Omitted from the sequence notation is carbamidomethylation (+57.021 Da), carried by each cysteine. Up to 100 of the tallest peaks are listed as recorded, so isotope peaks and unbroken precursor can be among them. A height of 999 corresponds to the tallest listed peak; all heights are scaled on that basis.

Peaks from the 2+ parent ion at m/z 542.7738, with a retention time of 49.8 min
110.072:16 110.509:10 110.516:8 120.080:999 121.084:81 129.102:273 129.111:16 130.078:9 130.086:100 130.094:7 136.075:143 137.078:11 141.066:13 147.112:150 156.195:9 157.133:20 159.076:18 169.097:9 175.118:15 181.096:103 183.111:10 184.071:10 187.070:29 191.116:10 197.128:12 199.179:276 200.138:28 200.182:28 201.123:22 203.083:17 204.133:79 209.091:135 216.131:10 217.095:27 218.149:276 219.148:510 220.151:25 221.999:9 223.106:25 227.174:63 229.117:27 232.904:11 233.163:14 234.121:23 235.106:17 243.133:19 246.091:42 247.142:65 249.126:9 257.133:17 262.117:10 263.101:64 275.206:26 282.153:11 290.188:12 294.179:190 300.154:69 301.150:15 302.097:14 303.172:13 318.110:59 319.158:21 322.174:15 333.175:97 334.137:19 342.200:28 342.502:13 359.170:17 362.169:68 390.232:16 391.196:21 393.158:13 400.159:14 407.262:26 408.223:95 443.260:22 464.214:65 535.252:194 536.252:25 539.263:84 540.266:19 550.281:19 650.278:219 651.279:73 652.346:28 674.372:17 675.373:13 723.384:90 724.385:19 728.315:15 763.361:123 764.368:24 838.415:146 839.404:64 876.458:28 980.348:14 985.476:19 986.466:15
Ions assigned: 129.102 is y1-H2O, 130.086 is y1-NH3, 147.112 is y1, 181.096 is a2, 200.138 is y2-H2O, 201.123 is y2-NH3, 209.091 is b2, 218.149 is y2, 294.179 is a3, 300.154 is internal LDA, 318.110 is internal DAM, 322.174 is b3, 333.175 is y3, 342.200 is internal ILD, 464.214 is y4, 535.252 is y5, 536.252 is y5 M+1, 550.281 is b5, 650.278 is y6, 651.279 is y6 M+1, 763.361 is y7, 764.368 is y7 M+1
Peptide candidates:
- [Gln->pyro-Glu]-QPILDAMDAK (0.90)
Chemical formula: C47H77N11O16S
Monoisotopic mass: 1083.5270 Da
Precursor mass error: +5.5 ppm
Intensity explained: 37%
Bonds covered: 8 of 9
Source protein: Serine/threonine-protein kinase 3 (STK3, Q13188)
Protein positions: 475-484
Species: Homo sapiens
Measured neutral mass: 1083.533 Da
Probably co-isolated: VFDAIMNFK (2+, m/z 542.78): 247.142 is b2, 362.169 is b3, 408.223 is y3, 539.263 is y4, 652.346 is y5, 723.384 is y6, 985.476 is y8

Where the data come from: The sample was taken from Homo sapiens. The protease here was trypsin. The fragments were produced by HCD.